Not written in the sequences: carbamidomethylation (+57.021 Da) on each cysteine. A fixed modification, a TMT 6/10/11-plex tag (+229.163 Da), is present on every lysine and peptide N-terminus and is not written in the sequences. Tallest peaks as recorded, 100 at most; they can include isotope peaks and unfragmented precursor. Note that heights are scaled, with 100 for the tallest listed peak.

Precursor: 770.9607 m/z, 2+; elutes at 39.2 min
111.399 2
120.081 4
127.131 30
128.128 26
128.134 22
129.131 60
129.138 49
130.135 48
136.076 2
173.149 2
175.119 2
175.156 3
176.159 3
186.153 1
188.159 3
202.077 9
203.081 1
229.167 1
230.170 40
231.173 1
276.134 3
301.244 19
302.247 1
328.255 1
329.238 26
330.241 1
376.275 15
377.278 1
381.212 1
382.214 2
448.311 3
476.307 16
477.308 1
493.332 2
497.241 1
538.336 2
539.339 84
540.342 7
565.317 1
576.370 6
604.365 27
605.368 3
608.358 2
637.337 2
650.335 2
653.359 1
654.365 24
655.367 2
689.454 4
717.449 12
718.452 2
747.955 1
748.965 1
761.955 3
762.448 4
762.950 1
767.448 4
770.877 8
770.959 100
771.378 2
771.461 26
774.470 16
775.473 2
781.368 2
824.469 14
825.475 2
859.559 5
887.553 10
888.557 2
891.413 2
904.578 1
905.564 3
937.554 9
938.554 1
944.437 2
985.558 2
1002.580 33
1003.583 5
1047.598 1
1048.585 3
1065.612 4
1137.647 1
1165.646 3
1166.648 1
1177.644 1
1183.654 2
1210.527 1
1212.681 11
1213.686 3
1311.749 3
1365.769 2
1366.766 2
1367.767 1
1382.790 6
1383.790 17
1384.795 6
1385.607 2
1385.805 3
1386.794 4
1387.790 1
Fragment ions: 376.275 = y1 +K, 539.339 = y2 +Y, 654.365 = y3 +N(+0.98), 767.448 = y4 +L, 824.469 = y5 +G, 937.554 = y6 +L, 1065.612 = y7 +Q, 1212.681 = y8 +F, 329.238 = b1 +V, 476.307 = b2 +F, 604.365 = b3 +Q, 717.449 = b4 +L, 774.470 = b5 +G, 887.553 = b6 +L, 1002.580 = b7 +N(+0.98), 1165.646 = b8 +Y, 637.337 = y3-NH3, 1048.585 = y7-NH3, 985.558 = b7-NH3, 301.244 = a1, 448.311 = a2, 576.370 = a3, 689.454 = a4, 859.559 = a6, 1137.647 = a8, 761.955 = parent-H2O²⁺, 762.448 = parent-NH3²⁺, 770.959 = parent²⁺, 276.134 = int FQ, 120.081 = immonium F, 136.076 = immonium Y, 230.170 = tag ion, 127.131 = reporter ion, 128.128 = reporter ion, 128.134 = reporter ion, 129.131 = reporter ion, 129.138 = reporter ion, 130.135 = reporter ion, 231.173 = tag ion 13C, 302.247 = a1 13C, 330.241 = b1 13C, 377.278 = y1 13C, 477.308 = b2 13C, 540.342 = y2 13C, 605.368 = b3 13C, 655.367 = y3 13C, 718.452 = b4 13C, 762.950 = parent-NH3²⁺ 13C, 771.461 = parent²⁺ 13C, 775.473 = b5 13C, 825.475 = y5 13C, 888.557 = b6 13C, 938.554 = y6 13C, 1003.583 = b7 13C, 1166.648 = b8 13C, 1213.686 = y8 13C
Peptide call: VFQLGLN(+0.98)YK
How sure: confident, 99%
Not ruled out: none found
PTMs: deamidation on N7; Elemental formula: C68[13C]8H119N13[15N]2O18; Precursor mass error: +0.1 ppm; Explained intensity: 88%; Bond coverage: 8 of 8; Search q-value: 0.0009; Stretches of unproven order: none

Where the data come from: The sample material stems from Chryseobacterium sp. P567. Sample conditions: strain: WX1; material: cells; time: 24 h; medium: doxycycline degradation medium. Protease used: trypsin. The mass spectrometer used was Orbitrap Exploris 480, with HCD as the fragmentation method.